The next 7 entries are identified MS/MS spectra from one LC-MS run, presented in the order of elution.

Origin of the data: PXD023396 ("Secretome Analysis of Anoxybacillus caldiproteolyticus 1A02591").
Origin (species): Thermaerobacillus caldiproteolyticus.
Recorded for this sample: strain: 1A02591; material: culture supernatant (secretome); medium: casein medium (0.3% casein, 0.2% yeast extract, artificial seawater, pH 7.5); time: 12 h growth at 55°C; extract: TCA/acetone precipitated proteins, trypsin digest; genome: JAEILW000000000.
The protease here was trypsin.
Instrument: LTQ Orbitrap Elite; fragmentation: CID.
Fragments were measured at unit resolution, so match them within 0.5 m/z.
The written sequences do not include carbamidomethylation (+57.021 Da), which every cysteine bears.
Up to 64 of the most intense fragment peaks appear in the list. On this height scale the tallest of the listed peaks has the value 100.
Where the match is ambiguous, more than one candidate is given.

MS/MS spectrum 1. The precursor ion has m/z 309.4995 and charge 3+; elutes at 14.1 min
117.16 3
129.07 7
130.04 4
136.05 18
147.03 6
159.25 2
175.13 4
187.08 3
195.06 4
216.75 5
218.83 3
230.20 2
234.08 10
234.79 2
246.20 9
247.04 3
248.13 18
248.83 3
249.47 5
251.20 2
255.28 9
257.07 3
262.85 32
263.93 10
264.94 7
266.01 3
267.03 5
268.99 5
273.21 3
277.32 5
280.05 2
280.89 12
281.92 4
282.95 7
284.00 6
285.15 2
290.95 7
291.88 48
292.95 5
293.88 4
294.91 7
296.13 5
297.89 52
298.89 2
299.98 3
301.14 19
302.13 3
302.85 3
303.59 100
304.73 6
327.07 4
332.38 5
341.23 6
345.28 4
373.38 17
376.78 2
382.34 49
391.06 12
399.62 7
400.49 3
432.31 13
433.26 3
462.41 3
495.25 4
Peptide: YHGHSVVK (0.99)
Ions assigned: 136.05 (Imm-Y), 246.20 (y_2), 248.13 (b_4^2), 255.28 (y_7^3), 291.88 (b_5^2), 301.14 (b_2), 303.59 (p-H2O^3), 345.28 (y_3), 373.38 (y_7-H2O^2), 382.34 (y_7^2), 391.06 (b_7^2), 432.31 (y_4), 433.26 (y_4 M+1), 495.25 (b_4)

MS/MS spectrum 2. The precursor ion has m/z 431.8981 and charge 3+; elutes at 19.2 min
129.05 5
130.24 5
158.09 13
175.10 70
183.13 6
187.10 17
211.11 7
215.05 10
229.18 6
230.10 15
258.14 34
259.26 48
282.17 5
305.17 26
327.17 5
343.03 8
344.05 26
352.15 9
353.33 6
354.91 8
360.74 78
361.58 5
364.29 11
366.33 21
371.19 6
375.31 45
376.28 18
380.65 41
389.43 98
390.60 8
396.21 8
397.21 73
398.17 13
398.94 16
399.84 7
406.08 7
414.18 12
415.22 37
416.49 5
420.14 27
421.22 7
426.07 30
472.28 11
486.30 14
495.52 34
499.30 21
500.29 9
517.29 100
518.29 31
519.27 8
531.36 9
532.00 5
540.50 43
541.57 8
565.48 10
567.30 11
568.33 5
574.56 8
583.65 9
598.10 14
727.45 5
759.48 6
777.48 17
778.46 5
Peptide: VDHSKPIPN(deam)GTK (0.99)
Ions assigned: 129.05 (y_1-H2O), 187.10 (a_2), 215.05 (b_2), 230.10 (y_2-H2O), 259.26 (y_5^2), 305.17 (y_3), 352.15 (b_3), 360.74 (y_10^3), 364.29 (y_7^2), 389.43 (b_7^2), 420.14 (y_4), 426.07 (p-H2O^3), 486.30 (b_9-H2O^2), 495.52 (b_9^2), 499.30 (y_5-H2O), 500.29 (y_5-H2O M+1), 517.29 (y_5), 518.29 (y_5 M+1), 540.50 (y_10^2), 565.48 (b_11-H2O^2), 567.30 (b_5), 568.33 (b_5 M+1), 574.56 (b_11^2), 598.10 (y_11^2), 727.45 (y_7), 759.48 (b_7-H2O), 777.48 (b_7), 778.46 (b_7 M+1)

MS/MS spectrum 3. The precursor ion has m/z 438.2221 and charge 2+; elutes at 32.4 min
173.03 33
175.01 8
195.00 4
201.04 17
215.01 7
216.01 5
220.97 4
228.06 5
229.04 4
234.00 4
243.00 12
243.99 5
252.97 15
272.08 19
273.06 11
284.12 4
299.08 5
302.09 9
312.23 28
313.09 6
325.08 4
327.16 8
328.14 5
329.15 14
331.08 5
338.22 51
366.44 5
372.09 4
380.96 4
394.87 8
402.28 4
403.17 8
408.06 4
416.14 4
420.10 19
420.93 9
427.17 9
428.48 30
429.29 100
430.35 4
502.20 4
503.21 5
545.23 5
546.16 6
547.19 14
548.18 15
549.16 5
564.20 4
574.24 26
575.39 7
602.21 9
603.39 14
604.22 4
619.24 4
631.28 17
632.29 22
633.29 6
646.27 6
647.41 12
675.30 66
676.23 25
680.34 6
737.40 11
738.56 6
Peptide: SLTFDHR (0.99)
Ions assigned: 173.03 (a_2), 175.01 (y_1), 201.04 (b_2), 284.12 (b_3-H2O), 302.09 (b_3), 312.23 (y_2), 338.22 (y_5^2), 427.17 (y_3), 429.29 (p-H2O^2), 546.16 (b_5-H2O), 564.20 (b_5), 574.24 (y_4), 575.39 (y_4 M+1), 675.30 (y_5), 676.23 (y_5 M+1)

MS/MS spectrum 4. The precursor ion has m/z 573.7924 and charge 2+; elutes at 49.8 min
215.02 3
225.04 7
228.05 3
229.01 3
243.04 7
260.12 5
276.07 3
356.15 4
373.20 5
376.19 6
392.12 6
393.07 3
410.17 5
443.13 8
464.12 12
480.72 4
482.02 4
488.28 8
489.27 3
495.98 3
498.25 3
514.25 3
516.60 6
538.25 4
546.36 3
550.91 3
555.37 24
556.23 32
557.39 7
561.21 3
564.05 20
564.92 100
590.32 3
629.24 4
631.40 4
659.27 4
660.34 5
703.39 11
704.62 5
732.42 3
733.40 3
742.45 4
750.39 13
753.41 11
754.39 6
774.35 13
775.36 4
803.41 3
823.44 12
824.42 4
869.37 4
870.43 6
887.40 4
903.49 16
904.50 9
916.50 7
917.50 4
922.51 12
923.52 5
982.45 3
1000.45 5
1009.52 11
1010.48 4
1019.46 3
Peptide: HSVYGN(deam)DILK (0.95)
Ions assigned: 225.04 (b_2), 260.12 (y_2), 373.20 (y_3), 488.28 (y_4), 489.27 (y_4 M+1), 564.92 (p-H2O^2), 659.27 (b_6), 660.34 (y_6), 774.35 (b_7), 775.36 (b_7 M+1), 823.44 (y_7), 824.42 (y_7 M+1), 869.37 (b_8-H2O), 870.43 (b_8-NH3), 887.40 (b_8), 922.51 (y_8), 923.52 (y_8 M+1), 982.45 (b_9-H2O), 1000.45 (b_9), 1009.52 (y_9), 1010.48 (y_9 M+1)

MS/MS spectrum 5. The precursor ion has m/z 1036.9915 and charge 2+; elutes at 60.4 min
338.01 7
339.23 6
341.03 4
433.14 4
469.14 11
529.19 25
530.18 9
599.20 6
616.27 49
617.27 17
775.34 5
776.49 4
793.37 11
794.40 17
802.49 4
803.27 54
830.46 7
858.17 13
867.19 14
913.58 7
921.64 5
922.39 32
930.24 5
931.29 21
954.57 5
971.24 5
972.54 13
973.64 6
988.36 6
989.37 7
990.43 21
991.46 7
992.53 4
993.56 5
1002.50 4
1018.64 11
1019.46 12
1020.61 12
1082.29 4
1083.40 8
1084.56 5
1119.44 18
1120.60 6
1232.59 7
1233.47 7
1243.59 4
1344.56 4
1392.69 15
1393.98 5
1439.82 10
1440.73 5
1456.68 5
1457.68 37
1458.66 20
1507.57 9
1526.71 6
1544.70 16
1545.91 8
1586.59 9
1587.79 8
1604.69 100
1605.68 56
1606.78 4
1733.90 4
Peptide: VIQQPN(deam)CLECTISPNGNK (0.98)
Ions assigned: 469.14 (b_4), 529.19 (y_5), 530.18 (y_5 M+1), 599.20 (y_6-NH3), 616.27 (y_6), 617.27 (y_6 M+1), 803.27 (y_14^2), 830.46 (y_8), 867.19 (y_15^2), 931.29 (y_16^2), 954.57 (b_8), 990.43 (y_9), 991.46 (y_9 M+1), 1083.40 (b_9), 1084.56 (b_9 M+1), 1119.44 (y_10), 1120.60 (y_10 M+1), 1232.59 (y_11), 1243.59 (b_10), 1344.56 (b_11), 1392.69 (y_12), 1457.68 (b_12), 1458.66 (b_12 M+1), 1507.57 (y_13), 1526.71 (b_13-H2O), 1544.70 (b_13), 1586.59 (y_14-H2O), 1587.79 (y_14-H2O M+1), 1604.69 (y_14), 1605.68 (y_14 M+1)

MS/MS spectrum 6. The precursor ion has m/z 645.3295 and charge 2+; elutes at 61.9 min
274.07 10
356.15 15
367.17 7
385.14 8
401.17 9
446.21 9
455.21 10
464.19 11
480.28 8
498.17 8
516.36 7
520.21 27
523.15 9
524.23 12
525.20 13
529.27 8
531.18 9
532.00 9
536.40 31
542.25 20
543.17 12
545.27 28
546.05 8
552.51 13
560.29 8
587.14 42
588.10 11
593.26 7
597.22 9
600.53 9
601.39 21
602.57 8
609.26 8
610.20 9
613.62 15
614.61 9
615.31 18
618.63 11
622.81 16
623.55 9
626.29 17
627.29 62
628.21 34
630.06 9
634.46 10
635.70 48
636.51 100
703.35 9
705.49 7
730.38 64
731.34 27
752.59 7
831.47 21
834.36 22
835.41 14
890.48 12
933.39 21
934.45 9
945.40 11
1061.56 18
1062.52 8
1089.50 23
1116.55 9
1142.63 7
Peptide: NLQVMEQAVEK at M+1 (0.90)
Ions assigned: 356.15 (b_3), 446.21 (y_4), 455.21 (b_4), 635.70 (p-H2O^2), 703.35 (y_6), 834.36 (y_7), 835.41 (y_7 M+1), 933.39 (y_8), 934.45 (y_8 M+1), 1061.56 (y_9), 1062.52 (y_9 M+1), 1142.63 (b_10)

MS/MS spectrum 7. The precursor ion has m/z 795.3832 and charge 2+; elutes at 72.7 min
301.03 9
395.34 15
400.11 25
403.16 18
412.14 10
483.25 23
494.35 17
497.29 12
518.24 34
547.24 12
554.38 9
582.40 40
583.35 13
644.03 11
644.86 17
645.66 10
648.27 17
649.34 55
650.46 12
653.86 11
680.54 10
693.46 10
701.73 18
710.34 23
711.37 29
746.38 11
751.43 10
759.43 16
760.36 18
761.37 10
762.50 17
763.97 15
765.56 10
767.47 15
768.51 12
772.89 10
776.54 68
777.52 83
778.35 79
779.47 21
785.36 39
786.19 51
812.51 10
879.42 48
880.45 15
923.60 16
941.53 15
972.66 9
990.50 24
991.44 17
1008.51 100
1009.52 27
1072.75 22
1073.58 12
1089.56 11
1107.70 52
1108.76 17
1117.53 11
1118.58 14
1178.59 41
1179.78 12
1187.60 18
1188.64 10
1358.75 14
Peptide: AVIQAVETEMN(deam)GNGR (0.95)
Ions assigned: 395.34 (b_4-NH3), 403.16 (y_4), 483.25 (b_5), 518.24 (y_5), 554.38 (a_6 or y_10^2), 582.40 (b_6), 583.35 (b_6 M+1), 649.34 (y_6), 650.46 (y_6 M+1), 653.86 (y_12^2), 693.46 (b_7-H2O), 710.34 (y_13^2), 711.37 (b_7), 760.36 (y_7-H2O or y_14^2), 778.35 (y_7), 779.47 (y_7 M+1), 786.19 (p-H2O^2), 812.51 (b_8), 879.42 (y_8), 880.45 (y_8 M+1), 923.60 (b_9-H2O), 941.53 (b_9), 1008.51 (y_9), 1009.52 (y_9 M+1), 1107.70 (y_10), 1108.76 (y_10 M+1), 1178.59 (y_11), 1179.78 (y_11 M+1), 1187.60 (b_11), 1188.64 (b_11 M+1), 1358.75 (b_13)